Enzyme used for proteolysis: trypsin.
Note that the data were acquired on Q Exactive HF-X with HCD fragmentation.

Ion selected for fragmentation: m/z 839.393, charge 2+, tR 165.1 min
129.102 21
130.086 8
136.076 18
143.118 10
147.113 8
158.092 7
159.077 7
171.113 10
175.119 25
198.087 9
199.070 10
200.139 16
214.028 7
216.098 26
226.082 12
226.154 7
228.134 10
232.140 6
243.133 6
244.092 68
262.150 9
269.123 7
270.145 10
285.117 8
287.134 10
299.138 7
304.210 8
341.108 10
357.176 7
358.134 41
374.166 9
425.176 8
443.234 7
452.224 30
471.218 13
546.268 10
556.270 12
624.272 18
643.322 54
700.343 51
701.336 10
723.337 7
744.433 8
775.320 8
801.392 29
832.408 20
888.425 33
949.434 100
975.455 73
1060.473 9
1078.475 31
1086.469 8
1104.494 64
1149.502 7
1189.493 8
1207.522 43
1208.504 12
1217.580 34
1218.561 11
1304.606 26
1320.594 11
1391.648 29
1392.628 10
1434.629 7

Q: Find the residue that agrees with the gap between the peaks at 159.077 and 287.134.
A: Gap 128.057: glutamine (Q), residue mass 128.059.

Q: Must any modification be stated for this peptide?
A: Yes, this peptide carries carboxymethylation on C14.

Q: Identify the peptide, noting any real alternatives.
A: ASQSSLESSTGPPC(cm)IR [confident]

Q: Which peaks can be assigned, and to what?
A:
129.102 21 ?
130.086 8 ?
136.076 18 ?
143.118 10 ?
147.113 8 ?
158.092 7 y1-NH3
159.077 7 b2
171.113 10 ?
175.119 25 y1
198.087 9 SQ-H2O internal
199.070 10 ?
200.139 16 ?
214.028 7 ?
216.098 26 SQ internal
226.082 12 ?
226.154 7 ?
228.134 10 ?
232.140 6 ?
243.133 6 LE internal
244.092 68 ?
262.150 9 ?
269.123 7 b3-H2O
270.145 10 ?
285.117 8 ?
287.134 10 b3
299.138 7 ?
304.210 8 ?
341.108 10 ?
357.176 7 ?
358.134 41 ?
374.166 9 b4
425.176 8 ?
443.234 7 ?
452.224 30 ?
471.218 13 ?
546.268 10 y4
556.270 12 b6-H2O
624.272 18 ?
643.322 54 y5
700.343 51 y6
701.336 10 ?
723.337 7 ?
744.433 8 ?
775.320 8 ?
801.392 29 y7
832.408 20 ?
888.425 33 y8
949.434 100 ?
975.455 73 y9
1060.473 9 ?
1078.475 31 ?
1086.469 8 ?
1104.494 64 y10
1149.502 7 ?
1189.493 8 ?
1207.522 43 ?
1208.504 12 ?
1217.580 34 y11
1218.561 11 ?
1304.606 26 y12
1320.594 11 ?
1391.648 29 y13
1392.628 10 ?
1434.629 7 ?